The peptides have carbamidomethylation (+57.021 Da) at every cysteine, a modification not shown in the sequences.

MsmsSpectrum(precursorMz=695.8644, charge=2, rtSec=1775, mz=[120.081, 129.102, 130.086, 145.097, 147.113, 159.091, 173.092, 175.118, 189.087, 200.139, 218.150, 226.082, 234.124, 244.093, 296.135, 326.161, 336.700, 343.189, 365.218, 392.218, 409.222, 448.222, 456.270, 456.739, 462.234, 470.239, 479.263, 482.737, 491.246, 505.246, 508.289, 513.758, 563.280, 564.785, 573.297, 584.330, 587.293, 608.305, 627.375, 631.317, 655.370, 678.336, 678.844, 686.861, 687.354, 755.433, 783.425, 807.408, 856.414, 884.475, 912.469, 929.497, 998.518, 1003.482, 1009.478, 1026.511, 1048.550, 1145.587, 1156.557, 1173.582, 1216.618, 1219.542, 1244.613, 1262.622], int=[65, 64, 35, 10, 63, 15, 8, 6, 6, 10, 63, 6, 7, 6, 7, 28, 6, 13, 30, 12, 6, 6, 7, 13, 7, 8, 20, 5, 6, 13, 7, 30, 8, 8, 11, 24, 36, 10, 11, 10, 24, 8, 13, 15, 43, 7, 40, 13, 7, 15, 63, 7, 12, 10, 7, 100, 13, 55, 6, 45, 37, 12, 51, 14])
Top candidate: WRIQAQENFAK
Estimated confidence: confident
Modified residues: none; Formula: C63H95N19O17; Calculated mass: 1389.7153 Da; Mass error: -0.8 ppm; Backbone bonds with an ion: 9 of 10; Stretches of unproven order: W1-R2
Annotated peaks: 120.08 (immonium F), 129.10 (y1-H2O), 130.09 (y1-NH3), 147.11 (y1), 159.09 (immonium W), 200.14 (y2-H2O), 218.15 (y2), 226.08 (int EN-H2O), 244.09 (int EN), 326.16 (b2-NH3), 343.19 (b2), 365.22 (y3), 392.22 (b6++), 448.22 (b7-NH3++), 456.27 (b3), 456.74 (b7++), 462.23 (y4-NH3), 479.26 (y4), 505.25 (b8-NH3++), 513.76 (b8++), 584.33 (b4), 587.29 (b9++), 608.31 (y5), 627.38 (a5), 655.37 (b5), 686.86 (precursor-H2O++), 687.35 (precursor-NH3++), 755.43 (a6), 783.43 (b6), 807.41 (y7), 884.48 (a7), 912.47 (b7), 998.52 (a8), 1009.48 (b8-NH3), 1026.51 (b8), 1048.55 (y9), 1145.59 (a9), 1156.56 (b9-NH3), 1173.58 (b9), 1216.62 (a10), 1244.61 (b10)

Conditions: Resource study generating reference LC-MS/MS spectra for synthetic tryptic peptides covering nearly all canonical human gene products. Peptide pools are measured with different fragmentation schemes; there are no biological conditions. Sample conditions: run type: standard. The technique used to fragment the peptides was HCD. Origin: chemical peptide synthesis.